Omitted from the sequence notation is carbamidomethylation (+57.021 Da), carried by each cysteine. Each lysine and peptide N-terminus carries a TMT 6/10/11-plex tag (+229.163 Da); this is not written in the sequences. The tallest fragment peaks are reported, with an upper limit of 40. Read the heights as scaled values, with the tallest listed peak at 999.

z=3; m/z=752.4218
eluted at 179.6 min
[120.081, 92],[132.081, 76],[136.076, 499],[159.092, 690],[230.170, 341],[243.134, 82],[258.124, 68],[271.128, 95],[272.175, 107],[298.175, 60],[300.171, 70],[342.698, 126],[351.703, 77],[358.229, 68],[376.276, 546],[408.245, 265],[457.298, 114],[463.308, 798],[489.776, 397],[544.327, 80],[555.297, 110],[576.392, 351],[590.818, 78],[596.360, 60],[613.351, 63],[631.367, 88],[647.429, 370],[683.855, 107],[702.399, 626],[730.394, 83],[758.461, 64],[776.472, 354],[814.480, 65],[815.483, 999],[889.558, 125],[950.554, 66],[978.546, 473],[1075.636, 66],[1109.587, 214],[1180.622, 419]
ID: GAVSSALYMAWLEALSK (99%)
Mass error: -0.1 ppm
Bond coverage: 15 of 16
Source protein: Solute carrier family 12 member 2 (SLC12A2, P55011)
Taxon: Homo sapiens
Neutral mass: 2254.244 Da
Ion assignments: y1 = 376.276; y2 = 463.308; y3 = 576.392; y4 = 647.429; y5 = 776.472; y6 = 889.558; y7 = 1075.636; b2 = 358.229; b3 = 457.298; b4 = 544.327; b5 = 631.367; b6 = 702.399; b7 = 815.483; b8 = 978.546; b9 = 1109.587; b10 = 1180.622; y5-H2O = 758.461; b5-H2O = 613.351; a8 = 950.554; int(LE) = 243.134; int(AW) = 258.124; int(WL-CO) = 272.175; int(WL) = 300.171; immonium Y = 136.076; immonium W = 159.092; intact tag = 230.170

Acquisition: The biological source of the sample is Homo sapiens. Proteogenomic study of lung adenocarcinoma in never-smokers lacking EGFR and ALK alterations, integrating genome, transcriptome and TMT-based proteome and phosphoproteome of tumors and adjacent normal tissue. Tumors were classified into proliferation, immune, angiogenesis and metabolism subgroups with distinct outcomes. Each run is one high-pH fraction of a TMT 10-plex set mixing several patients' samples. Sample conditions: material: lung tissue; clinical group: never-smoker lung adenocarcinoma without EGFR or ALK alteration; extract: tryptic peptides, high-pH reversed-phase fraction, global proteome; fraction: 6. Proteins were digested with trypsin. Setup: Q Exactive, HCD.